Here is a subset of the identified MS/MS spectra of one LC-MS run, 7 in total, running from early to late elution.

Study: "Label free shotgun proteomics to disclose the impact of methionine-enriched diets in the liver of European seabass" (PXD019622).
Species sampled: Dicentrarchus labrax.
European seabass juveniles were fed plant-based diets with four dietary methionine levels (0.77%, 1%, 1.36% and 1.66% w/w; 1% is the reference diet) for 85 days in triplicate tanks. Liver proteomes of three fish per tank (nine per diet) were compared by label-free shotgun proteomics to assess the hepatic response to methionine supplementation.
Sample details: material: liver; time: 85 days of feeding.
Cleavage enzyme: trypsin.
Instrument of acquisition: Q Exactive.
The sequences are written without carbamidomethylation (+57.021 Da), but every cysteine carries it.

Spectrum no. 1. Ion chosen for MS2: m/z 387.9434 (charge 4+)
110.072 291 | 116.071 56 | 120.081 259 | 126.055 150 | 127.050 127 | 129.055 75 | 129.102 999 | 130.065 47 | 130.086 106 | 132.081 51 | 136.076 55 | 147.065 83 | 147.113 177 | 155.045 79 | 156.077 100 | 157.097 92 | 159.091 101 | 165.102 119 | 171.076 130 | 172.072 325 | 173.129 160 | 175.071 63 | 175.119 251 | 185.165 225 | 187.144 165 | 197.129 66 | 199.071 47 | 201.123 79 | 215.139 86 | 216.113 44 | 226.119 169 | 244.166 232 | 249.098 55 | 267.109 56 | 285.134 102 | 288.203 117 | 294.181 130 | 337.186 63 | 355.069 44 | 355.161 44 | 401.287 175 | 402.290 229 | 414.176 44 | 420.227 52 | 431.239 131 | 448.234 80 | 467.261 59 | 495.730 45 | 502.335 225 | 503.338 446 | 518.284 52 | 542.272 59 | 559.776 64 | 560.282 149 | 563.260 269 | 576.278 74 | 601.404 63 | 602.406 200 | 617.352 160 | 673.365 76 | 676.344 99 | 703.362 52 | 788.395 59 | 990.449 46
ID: ESTLKDSDLEHFK
Conf.: 99%
Competing matches: -
Elemental formula: C67H105N17O25; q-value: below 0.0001; Precursor neutral mass: 1547.744 Da
Annotation:
110.072 291 "Imm-H" | 116.071 56 "?" | 120.081 259 "Imm-F" | 126.055 150 "?" | 127.050 127 "?" | 129.055 75 "?" | 129.102 999 "y1-H2O" | 130.065 47 "?" | 130.086 106 "y1-NH3" | 132.081 51 "?" | 136.076 55 "?" | 147.065 83 "?" | 147.113 177 "y1" | 155.045 79 "?" | 156.077 100 "?" | 157.097 92 "?" | 159.091 101 "?" | 165.102 119 "?" | 171.076 130 "?" | 172.072 325 "?" | 173.129 160 "?" | 175.071 63 "?" | 175.119 251 "?" | 185.165 225 "?" | 187.144 165 "?" | 197.129 66 "?" | 199.071 47 "b2-H2O" | 201.123 79 "?" | 215.139 86 "?" | 216.113 44 "?" | 226.119 169 "?" | 244.166 232 "?" | 249.098 55 "?" | 267.109 56 "?" | 285.134 102 "?" | 288.203 117 "?" | 294.181 130 "y2" | 337.186 63 "y5++" | 355.069 44 "?" | 355.161 44 "?" | 401.287 175 "?" | 402.290 229 "?" | 414.176 44 "?" | 420.227 52 "?" | 431.239 131 "y3" | 448.234 80 "?" | 467.261 59 "?" | 495.730 45 "y8++" | 502.335 225 "?" | 503.338 446 "?" | 518.284 52 "?" | 542.272 59 "y4-H2O" | 559.776 64 "y9++" | 560.282 149 "y4" | 563.260 269 "?" | 576.278 74 "?" | 601.404 63 "?" | 602.406 200 "?" | 617.352 160 "?" | 673.365 76 "y5" | 676.344 99 "?" | 703.362 52 "?" | 788.395 59 "y6" | 990.449 46 "y8"

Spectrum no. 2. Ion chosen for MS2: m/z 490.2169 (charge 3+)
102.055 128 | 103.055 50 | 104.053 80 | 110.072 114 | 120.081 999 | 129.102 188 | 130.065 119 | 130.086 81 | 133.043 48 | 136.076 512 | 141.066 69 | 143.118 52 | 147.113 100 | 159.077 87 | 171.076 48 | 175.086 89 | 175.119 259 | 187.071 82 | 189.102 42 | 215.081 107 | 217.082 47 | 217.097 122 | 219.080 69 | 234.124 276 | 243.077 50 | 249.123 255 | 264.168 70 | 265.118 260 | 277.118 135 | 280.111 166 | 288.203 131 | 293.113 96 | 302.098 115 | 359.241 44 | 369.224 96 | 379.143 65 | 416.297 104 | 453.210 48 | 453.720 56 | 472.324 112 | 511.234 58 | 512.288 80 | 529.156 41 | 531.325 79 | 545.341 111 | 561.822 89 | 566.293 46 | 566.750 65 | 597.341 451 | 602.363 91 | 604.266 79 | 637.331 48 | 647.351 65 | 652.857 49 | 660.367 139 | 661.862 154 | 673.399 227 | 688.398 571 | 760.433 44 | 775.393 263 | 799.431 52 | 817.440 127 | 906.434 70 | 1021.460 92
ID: NFGEDMDDEKLR
Conf.: 99%
Competing matches: -
Elemental formula: C60H93N17O24S; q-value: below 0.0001; Precursor neutral mass: 1467.629 Da
Annotation:
102.055 128 "Imm-E" | 103.055 50 "?" | 104.053 80 "Imm-M" | 110.072 114 "?" | 120.081 999 "Imm-F" | 129.102 188 "?" | 130.065 119 "?" | 130.086 81 "?" | 133.043 48 "?" | 136.076 512 "?" | 141.066 69 "?" | 143.118 52 "?" | 147.113 100 "?" | 159.077 87 "?" | 171.076 48 "?" | 175.086 89 "?" | 175.119 259 "y1" | 187.071 82 "?" | 189.102 42 "?" | 215.081 107 "?" | 217.082 47 "?" | 217.097 122 "?" | 219.080 69 "?" | 234.124 276 "a2" | 243.077 50 "?" | 249.123 255 "?" | 264.168 70 "y4-H2O++" | 265.118 260 "?" | 277.118 135 "?" | 280.111 166 "?" | 288.203 131 "y2" | 293.113 96 "?" | 302.098 115 "GED internal" | 359.241 44 "?" | 369.224 96 "?" | 379.143 65 "?" | 416.297 104 "y3" | 453.210 48 "?" | 453.720 56 "y7++" | 472.324 112 "?" | 511.234 58 "y8++" | 512.288 80 "?" | 529.156 41 "?" | 531.325 79 "?" | 545.341 111 "y4" | 561.822 89 "?" | 566.293 46 "?" | 566.750 65 "y9-H2O++" | 597.341 451 "?" | 602.363 91 "?" | 604.266 79 "y10++" | 637.331 48 "?" | 647.351 65 "?" | 652.857 49 "?" | 660.367 139 "y5" | 661.862 154 "?" | 673.399 227 "?" | 688.398 571 "?" | 760.433 44 "?" | 775.393 263 "y6" | 799.431 52 "?" | 817.440 127 "?" | 906.434 70 "y7" | 1021.460 92 "y8"

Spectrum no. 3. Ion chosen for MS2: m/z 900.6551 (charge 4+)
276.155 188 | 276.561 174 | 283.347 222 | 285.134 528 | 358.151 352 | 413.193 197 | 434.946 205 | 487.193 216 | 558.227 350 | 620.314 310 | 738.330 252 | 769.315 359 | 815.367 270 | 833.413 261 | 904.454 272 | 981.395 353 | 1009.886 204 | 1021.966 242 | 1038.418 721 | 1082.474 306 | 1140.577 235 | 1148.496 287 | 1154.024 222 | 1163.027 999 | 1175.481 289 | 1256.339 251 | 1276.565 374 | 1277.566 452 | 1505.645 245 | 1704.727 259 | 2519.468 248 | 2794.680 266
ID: GHYEAKEEGFQPGGASLHSIMTPHGPDGECFEK
Conf.: 90%
Competing matches: -
Elemental formula: C156H227N43O52S2; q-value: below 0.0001; Precursor neutral mass: 3598.591 Da
Annotation:
276.155 188 "y2" | 276.561 174 "?" | 283.347 222 "?" | 285.134 528 "?" | 358.151 352 "b3" | 413.193 197 "?" | 434.946 205 "?" | 487.193 216 "b4" | 558.227 350 "b5" | 620.314 310 "?" | 738.330 252 "?" | 769.315 359 "y6" | 815.367 270 "b7" | 833.413 261 "?" | 904.454 272 "?" | 981.395 353 "y8" | 1009.886 204 "?" | 1021.966 242 "?" | 1038.418 721 "y9" | 1082.474 306 "?" | 1140.577 235 "?" | 1148.496 287 "b10" | 1154.024 222 "y22-NH3++" | 1163.027 999 "?" | 1175.481 289 "y10" | 1256.339 251 "?" | 1276.565 374 "b11" | 1277.566 452 "b11 iso1" | 1505.645 245 "?" | 1704.727 259 "y15" | 2519.468 248 "?" | 2794.680 266 "?"

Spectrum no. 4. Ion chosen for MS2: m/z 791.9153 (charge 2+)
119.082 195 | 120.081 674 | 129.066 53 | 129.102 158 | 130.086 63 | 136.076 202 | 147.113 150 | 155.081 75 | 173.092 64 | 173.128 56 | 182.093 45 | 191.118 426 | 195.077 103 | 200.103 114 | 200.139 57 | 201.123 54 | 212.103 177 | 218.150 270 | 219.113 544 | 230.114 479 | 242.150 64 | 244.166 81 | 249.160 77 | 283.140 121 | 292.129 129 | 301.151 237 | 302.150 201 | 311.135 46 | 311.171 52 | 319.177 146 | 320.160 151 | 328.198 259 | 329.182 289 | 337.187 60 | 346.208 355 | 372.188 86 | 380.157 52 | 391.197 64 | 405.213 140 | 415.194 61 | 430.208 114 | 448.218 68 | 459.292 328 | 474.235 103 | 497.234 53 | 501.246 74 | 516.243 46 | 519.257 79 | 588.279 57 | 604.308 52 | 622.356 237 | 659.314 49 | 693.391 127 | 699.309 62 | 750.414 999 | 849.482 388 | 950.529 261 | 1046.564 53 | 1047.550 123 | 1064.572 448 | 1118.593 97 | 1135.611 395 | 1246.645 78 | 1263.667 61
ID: FATQANTVGAYIQAK
Conf.: 99%
Competing matches: -
Elemental formula: C71H111N19O22; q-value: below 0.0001; Precursor neutral mass: 1581.816 Da
Annotation:
119.082 195 "?" | 120.081 674 "Imm-F" | 129.066 53 "GA internal" | 129.102 158 "y1-H2O" | 130.086 63 "y1-NH3" | 136.076 202 "Imm-Y" | 147.113 150 "y1" | 155.081 75 "AT-H2O internal" | 173.092 64 "AT internal" | 173.128 56 "?" | 182.093 45 "?" | 191.118 426 "a2" | 195.077 103 "?" | 200.103 114 "QA internal" | 200.139 57 "y2-H2O" | 201.123 54 "y2-NH3" | 212.103 177 "TQ-H2O internal" | 218.150 270 "y2" | 219.113 544 "b2" | 230.114 479 "TQ internal" | 242.150 64 "IQ internal" | 244.166 81 "?" | 249.160 77 "?" | 283.140 121 "ATQ-H2O internal" | 292.129 129 "GAY internal" | 301.151 237 "ATQ internal" | 302.150 201 "b3-H2O" | 311.135 46 "?" | 311.171 52 "?" | 319.177 146 "?" | 320.160 151 "b3" | 328.198 259 "y3-H2O" | 329.182 289 "y3-NH3" | 337.187 60 "?" | 346.208 355 "y3" | 372.188 86 "ATQA internal" | 380.157 52 "?" | 391.197 64 "VGAY internal" | 405.213 140 "YIQ internal" | 415.194 61 "TQAN internal" | 430.208 114 "b4-H2O" | 448.218 68 "b4" | 459.292 328 "y4" | 474.235 103 "?" | 497.234 53 "?" | 501.246 74 "b5-H2O" | 516.243 46 "?" | 519.257 79 "b5" | 588.279 57 "?" | 604.308 52 "?" | 622.356 237 "y5" | 659.314 49 "?" | 693.391 127 "y6" | 699.309 62 "?" | 750.414 999 "y7" | 849.482 388 "y8" | 950.529 261 "y9" | 1046.564 53 "y10-H2O" | 1047.550 123 "y10-NH3" | 1064.572 448 "y10" | 1118.593 97 "y11-NH3" | 1135.611 395 "y11" | 1246.645 78 "y12-NH3" | 1263.667 61 "y12"

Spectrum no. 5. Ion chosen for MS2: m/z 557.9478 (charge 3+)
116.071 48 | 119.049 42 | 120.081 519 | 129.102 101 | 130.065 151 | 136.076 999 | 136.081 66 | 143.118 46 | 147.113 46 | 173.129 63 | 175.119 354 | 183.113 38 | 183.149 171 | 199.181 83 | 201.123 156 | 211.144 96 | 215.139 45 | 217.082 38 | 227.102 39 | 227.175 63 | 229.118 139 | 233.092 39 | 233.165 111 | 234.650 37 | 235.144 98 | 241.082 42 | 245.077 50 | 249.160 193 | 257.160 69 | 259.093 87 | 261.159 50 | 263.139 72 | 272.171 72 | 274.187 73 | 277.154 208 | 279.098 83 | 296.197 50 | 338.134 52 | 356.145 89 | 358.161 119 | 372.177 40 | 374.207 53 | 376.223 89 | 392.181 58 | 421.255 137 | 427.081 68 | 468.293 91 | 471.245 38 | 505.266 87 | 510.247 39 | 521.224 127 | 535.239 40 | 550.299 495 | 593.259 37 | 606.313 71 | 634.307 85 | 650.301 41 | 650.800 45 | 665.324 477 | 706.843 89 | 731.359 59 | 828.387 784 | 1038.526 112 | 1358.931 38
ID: IYVEEPIYDEFVR
Conf.: 99%
Competing matches: -
Elemental formula: C79H114N16O24; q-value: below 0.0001; Precursor neutral mass: 1670.822 Da
Annotation:
116.071 48 "?" | 119.049 42 "?" | 120.081 519 "Imm-F" | 129.102 101 "?" | 130.065 151 "?" | 136.076 999 "Imm-Y" | 136.081 66 "?" | 143.118 46 "?" | 147.113 46 "?" | 173.129 63 "?" | 175.119 354 "y1" | 183.113 38 "?" | 183.149 171 "PI-CO internal" | 199.181 83 "?" | 201.123 156 "VE-CO internal" | 211.144 96 "PI internal" | 215.139 45 "?" | 217.082 38 "DE-CO internal" | 227.102 39 "EP internal" | 227.175 63 "?" | 229.118 139 "VE internal" | 233.092 39 "?" | 233.165 111 "?" | 234.650 37 "?" | 235.144 98 "YV-CO internal" | 241.082 42 "EE-H2O internal" | 245.077 50 "DE internal" | 249.160 193 "a2" | 257.160 69 "y2-NH3" | 259.093 87 "EE internal" | 261.159 50 "?" | 263.139 72 "YV internal" | 272.171 72 "?" | 274.187 73 "y2" | 277.154 208 "b2" | 279.098 83 "YD internal" | 296.197 50 "?" | 338.134 52 "EEP-H2O internal" | 356.145 89 "EEP internal" | 358.161 119 "VEE internal" | 372.177 40 "?" | 374.207 53 "PIY internal" | 376.223 89 "b3" | 392.181 58 "YVE internal" | 421.255 137 "y3" | 427.081 68 "?" | 468.293 91 "?" | 471.245 38 "?" | 505.266 87 "b4" | 510.247 39 "?" | 521.224 127 "YVEE internal" | 535.239 40 "?" | 550.299 495 "y4" | 593.259 37 "?" | 606.313 71 "a5" | 634.307 85 "b5" | 650.301 41 "?" | 650.800 45 "?" | 665.324 477 "y5" | 706.843 89 "?" | 731.359 59 "b6" | 828.387 784 "y6" | 1038.526 112 "y8" | 1358.931 38 "?"

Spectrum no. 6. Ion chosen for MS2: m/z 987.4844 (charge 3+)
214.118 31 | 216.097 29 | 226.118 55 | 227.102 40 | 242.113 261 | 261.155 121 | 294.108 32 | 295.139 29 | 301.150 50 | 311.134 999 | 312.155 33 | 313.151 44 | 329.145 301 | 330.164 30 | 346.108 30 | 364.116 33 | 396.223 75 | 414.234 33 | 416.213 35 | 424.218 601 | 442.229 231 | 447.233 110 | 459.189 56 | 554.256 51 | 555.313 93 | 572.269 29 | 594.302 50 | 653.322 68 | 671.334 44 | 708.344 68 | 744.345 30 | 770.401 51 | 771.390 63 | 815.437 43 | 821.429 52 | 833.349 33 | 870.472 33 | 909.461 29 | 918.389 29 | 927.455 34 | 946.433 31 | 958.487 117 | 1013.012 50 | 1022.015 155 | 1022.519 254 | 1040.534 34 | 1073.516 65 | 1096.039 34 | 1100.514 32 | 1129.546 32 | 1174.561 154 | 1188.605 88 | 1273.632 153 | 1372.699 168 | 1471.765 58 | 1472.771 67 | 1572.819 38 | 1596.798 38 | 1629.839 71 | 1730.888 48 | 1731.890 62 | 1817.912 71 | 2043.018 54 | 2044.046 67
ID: (ac)-AQSILDTM(ox)PGASTGTVVVTDHLNFWGGK
Conf.: 99%
Competing matches: -
Elemental formula: C130H202N34O43S; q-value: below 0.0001; Precursor neutral mass: 2959.431 Da
Annotation:
214.118 31 "a2" | 216.097 29 "QS internal" | 226.118 55 "PGA internal" | 227.102 40 "?" | 242.113 261 "b2" | 261.155 121 "y3" | 294.108 32 "?" | 295.139 29 "?" | 301.150 50 "a3" | 311.134 999 "b3-H2O" | 312.155 33 "LDT-H2O internal" | 313.151 44 "PGAS internal" | 329.145 301 "b3" | 330.164 30 "LDT internal" | 346.108 30 "DTM(ox)-H2O internal" | 364.116 33 "DTM(ox) internal" | 396.223 75 "?" | 414.234 33 "a4" | 416.213 35 "?" | 424.218 601 "b4-H2O" | 442.229 231 "b4" | 447.233 110 "y4" | 459.189 56 "?" | 554.256 51 "?" | 555.313 93 "b5" | 572.269 29 "?" | 594.302 50 "y5" | 653.322 68 "?" | 671.334 44 "?" | 708.344 68 "y6" | 744.345 30 "?" | 770.401 51 "?" | 771.390 63 "b7" | 815.437 43 "?" | 821.429 52 "y7" | 833.349 33 "?" | 870.472 33 "?" | 909.461 29 "y17++" | 918.389 29 "?" | 927.455 34 "?" | 946.433 31 "?" | 958.487 117 "y8" | 1013.012 50 "y20-H2O++" | 1022.015 155 "y20++" | 1022.519 254 "y20++ iso1" | 1040.534 34 "?" | 1073.516 65 "y9" | 1096.039 34 "?" | 1100.514 32 "?" | 1129.546 32 "?" | 1174.561 154 "y10" | 1188.605 88 "?" | 1273.632 153 "y11" | 1372.699 168 "y12" | 1471.765 58 "y13" | 1472.771 67 "y13 iso1" | 1572.819 38 "y14" | 1596.798 38 "?" | 1629.839 71 "y15" | 1730.888 48 "y16" | 1731.890 62 "y16 iso1" | 1817.912 71 "y17" | 2043.018 54 "y20" | 2044.046 67 "?"

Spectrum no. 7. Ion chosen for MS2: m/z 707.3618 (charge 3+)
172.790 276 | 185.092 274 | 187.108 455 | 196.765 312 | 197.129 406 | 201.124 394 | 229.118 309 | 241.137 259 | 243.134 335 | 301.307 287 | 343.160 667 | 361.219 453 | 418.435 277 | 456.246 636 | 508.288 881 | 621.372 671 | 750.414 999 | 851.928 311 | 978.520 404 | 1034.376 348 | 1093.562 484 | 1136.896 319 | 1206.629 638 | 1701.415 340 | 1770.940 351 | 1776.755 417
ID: DVQILNCALDDIEIFVSR
Conf.: 99%
Competing matches: -
Elemental formula: C92H150N24O31S; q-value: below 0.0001; Precursor neutral mass: 2119.064 Da
Annotation:
172.790 276 "?" | 185.092 274 "?" | 187.108 455 "a2" | 196.765 312 "?" | 197.129 406 "?" | 201.124 394 "LD-CO internal" | 229.118 309 "LD internal" | 241.137 259 "?" | 243.134 335 "IE internal" | 301.307 287 "?" | 343.160 667 "b3" | 361.219 453 "y3" | 418.435 277 "?" | 456.246 636 "b4" | 508.288 881 "y4" | 621.372 671 "y5" | 750.414 999 "y6" | 851.928 311 "?" | 978.520 404 "y8" | 1034.376 348 "?" | 1093.562 484 "y9" | 1136.896 319 "?" | 1206.629 638 "y10" | 1701.415 340 "?" | 1770.940 351 "?" | 1776.755 417 "?"